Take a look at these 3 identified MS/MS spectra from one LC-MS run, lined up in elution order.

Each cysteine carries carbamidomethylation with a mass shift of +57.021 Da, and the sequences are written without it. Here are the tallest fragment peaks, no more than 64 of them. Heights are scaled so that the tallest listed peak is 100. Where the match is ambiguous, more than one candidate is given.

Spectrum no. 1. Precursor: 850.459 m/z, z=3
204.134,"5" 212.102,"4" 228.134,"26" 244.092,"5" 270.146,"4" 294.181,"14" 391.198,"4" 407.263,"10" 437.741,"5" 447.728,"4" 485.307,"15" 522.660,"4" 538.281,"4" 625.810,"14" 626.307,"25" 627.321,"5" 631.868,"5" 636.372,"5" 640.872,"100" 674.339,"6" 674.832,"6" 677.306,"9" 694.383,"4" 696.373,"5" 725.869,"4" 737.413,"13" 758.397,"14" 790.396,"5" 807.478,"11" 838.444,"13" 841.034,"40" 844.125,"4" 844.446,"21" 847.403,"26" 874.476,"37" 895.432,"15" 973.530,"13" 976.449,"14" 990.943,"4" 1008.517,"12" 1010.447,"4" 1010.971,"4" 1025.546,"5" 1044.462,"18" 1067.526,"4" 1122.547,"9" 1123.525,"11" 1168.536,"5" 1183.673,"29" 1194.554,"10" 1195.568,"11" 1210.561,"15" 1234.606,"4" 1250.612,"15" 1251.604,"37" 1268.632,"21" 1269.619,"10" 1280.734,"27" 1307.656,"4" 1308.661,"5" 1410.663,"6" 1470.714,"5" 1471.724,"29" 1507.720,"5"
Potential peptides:
- QLGFHSIELNEPPLVHTAASLFK with an M+1 precursor, probability 90%
Calculated monoisotopic mass: 2547.3486 Da
Observed mass: 2548.355 Da (M+1 peak)
Identified fragments: y3 2+ at 204.134, LN internal at 228.134, NE internal at 244.092, y2 at 294.181, y3 at 407.263, y8 2+ at 437.741, b8-H2O 2+ at 447.728, b11-H2O 2+ at 625.810, b11-NH3 2+ at 626.307, y12-H2O 2+ at 631.868, y6 at 636.372, y12 2+ at 640.872, b12-H2O 2+ at 674.339, b12-NH3 2+ at 674.832, y7 at 737.413, prec-H2O 3+ at 844.125, prec-NH3 3+ at 844.446, y8 at 874.476, b8-NH3 at 895.432, y9 at 973.530, b9-NH3 at 1008.517, b9 at 1025.546, b10-NH3 at 1122.547, y11 at 1183.673, b11-H2O at 1250.612, b11-NH3 at 1251.604, b11 at 1268.632, y12 at 1280.734

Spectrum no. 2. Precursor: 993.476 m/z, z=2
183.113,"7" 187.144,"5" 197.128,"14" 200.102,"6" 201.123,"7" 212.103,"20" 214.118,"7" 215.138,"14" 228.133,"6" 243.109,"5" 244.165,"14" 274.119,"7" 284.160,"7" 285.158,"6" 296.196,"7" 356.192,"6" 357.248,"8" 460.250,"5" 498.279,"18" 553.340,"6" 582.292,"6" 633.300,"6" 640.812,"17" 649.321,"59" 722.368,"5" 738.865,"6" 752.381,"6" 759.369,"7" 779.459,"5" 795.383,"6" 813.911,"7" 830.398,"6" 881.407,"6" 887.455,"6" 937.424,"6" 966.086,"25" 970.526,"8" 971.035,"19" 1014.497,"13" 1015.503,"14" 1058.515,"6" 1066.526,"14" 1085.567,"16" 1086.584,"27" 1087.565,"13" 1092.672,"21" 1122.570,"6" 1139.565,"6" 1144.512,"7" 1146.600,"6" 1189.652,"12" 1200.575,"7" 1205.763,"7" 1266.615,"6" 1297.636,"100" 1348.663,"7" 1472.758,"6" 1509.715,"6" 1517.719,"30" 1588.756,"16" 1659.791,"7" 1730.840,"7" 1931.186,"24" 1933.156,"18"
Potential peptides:
- (ac)-AAAAAAGYPGQQQNFHSVR, probability 99%
Calculated monoisotopic mass: 1984.9504 Da
Observed mass: 1984.937 Da
Identified fragments: AAG internal at 200.102, AAA internal at 214.118, a3 at 228.133, y4 at 498.279, y11-NH3 2+ at 640.812, y11 2+ at 649.321, y13 2+ at 759.369, y15 2+ at 830.398, y7 at 887.455, y8 at 1015.503, y10 at 1200.575, y11 at 1297.636, y13 at 1517.719, y14 at 1588.756, y15 at 1659.791, y16 at 1730.840

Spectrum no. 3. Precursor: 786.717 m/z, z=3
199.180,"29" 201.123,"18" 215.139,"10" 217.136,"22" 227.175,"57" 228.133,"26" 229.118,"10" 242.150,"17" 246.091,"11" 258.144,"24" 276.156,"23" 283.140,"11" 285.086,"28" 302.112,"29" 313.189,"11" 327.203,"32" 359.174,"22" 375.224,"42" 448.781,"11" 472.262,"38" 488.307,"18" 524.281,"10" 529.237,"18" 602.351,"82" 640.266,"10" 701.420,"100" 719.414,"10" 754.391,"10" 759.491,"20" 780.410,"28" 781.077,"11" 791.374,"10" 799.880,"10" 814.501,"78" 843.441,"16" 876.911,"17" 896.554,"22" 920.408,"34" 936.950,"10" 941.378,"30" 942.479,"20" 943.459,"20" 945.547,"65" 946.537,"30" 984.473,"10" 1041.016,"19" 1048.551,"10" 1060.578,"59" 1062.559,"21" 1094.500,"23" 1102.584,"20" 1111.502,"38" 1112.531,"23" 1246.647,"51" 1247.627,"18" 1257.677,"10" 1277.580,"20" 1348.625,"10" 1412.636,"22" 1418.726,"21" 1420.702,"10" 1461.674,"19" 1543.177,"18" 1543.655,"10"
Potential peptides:
- LLMNPANDGGQWDMLVNIVEK with an M+1 precursor, probability 85%
Calculated monoisotopic mass: 2356.1555 Da
Observed mass: 2357.129 Da (M+1 peak)
Identified fragments: a2 at 199.180, VE-CO internal at 201.123, b2 at 227.175, NI internal at 228.133, VE internal at 229.118, MN internal at 246.091, y2-H2O at 258.144, y2 at 276.156, NPA internal at 283.140, WD internal at 302.112, LVN internal at 327.203, LMN internal at 359.174, y3 at 375.224, b4 at 472.262, y4 at 488.307, y5 at 602.351, y6 at 701.420, b7 at 754.391, y7 at 814.501, y17 2+ at 943.459, y8 at 945.547, y9 at 1060.578, b11-NH3 at 1094.500, y10 at 1246.647, b13 at 1412.636, b14 at 1543.655

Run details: The sample material stems from Homo sapiens. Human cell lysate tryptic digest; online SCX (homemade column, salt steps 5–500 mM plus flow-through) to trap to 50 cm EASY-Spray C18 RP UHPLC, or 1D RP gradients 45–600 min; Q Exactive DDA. Sample conditions: material: cell lysate tryptic digest; method: 1D RP UHPLC-MS/MS, 240 min gradient. For these spectra the fragmentation method was HCD.